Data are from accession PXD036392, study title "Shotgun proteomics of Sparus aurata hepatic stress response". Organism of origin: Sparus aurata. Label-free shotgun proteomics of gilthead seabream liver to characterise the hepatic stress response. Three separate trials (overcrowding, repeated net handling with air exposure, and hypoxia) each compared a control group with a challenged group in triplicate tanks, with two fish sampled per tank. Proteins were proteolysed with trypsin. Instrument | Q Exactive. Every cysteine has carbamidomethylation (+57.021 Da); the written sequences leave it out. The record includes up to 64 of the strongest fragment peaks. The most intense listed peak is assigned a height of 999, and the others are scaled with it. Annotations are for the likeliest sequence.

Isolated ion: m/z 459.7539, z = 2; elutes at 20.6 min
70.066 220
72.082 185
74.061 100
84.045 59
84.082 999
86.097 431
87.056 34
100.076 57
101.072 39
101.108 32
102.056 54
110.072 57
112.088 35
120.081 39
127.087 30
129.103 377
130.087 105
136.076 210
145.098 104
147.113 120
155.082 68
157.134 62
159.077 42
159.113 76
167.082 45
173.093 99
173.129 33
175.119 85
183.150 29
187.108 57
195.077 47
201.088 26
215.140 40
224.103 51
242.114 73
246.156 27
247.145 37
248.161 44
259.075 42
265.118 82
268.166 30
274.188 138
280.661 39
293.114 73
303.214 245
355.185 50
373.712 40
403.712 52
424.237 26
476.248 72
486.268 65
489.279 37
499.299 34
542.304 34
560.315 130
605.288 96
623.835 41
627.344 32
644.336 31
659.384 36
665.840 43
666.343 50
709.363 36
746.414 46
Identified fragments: 175.119 = y1, 303.214 = y2, 489.279 = y4, 560.315 = y5, 280.661 = y5++, 659.384 = y6, 746.414 = y7, 373.712 = y7++, 424.237 = y8++, 173.093 = b2, 542.304 = y5-H2O, 155.082 = b2-H2O, 242.114 = b3-H2O, 145.098 = a2, 72.082 = V immonium, 74.061 = T immonium, 84.082 = K-NH3 immonium, 101.108 = K immonium, 112.088 = R-NH3 immonium
Sequence: ATSVAADKR
Certainty: 99%
Molecular formula: C37H67N13O14 | Precursor mass error: +0.2 ppm | Share of listed intensity explained: 41% | Cleavages seen: 7 of 8 | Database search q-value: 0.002 | Species: Sparus aurata | Cleavage: one end was not made by the enzyme